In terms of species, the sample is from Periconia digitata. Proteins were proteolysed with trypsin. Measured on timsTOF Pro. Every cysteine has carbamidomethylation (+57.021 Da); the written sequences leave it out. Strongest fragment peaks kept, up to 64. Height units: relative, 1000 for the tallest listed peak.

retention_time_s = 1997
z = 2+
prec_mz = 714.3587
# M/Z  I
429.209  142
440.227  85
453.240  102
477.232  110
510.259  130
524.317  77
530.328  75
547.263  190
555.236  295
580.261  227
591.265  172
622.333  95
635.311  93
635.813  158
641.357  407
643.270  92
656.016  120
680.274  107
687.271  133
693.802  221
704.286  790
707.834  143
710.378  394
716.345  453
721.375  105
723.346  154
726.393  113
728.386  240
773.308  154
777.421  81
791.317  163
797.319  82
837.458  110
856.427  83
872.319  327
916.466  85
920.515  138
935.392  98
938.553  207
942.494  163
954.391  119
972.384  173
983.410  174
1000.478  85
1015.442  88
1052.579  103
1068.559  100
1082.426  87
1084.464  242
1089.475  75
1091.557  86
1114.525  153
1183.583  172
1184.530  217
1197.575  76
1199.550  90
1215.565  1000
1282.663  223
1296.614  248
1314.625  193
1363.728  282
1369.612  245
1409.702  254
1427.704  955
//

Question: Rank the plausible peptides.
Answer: LVTDGTDNHMVLL (confidence 0.99)

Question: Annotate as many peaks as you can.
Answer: [(1215.565, "y11"), (1427.704, "precursor"), (1296.614, "b12"), (1084.464, "b10"), (1314.625, "y12"), (1114.525, "y10"), (726.393, "y6")]

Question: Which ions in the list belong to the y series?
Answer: y6, y10, y11 and y12.

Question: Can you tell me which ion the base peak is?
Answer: The ion y11 accounts for m/z 1215.565: the last 11 residues (TDGTDNHMVLL), charge 1+.

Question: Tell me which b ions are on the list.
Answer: b10 and b12.

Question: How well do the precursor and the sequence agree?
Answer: By calculation the m/z is 714.3636, which means an error of -6.8 ppm.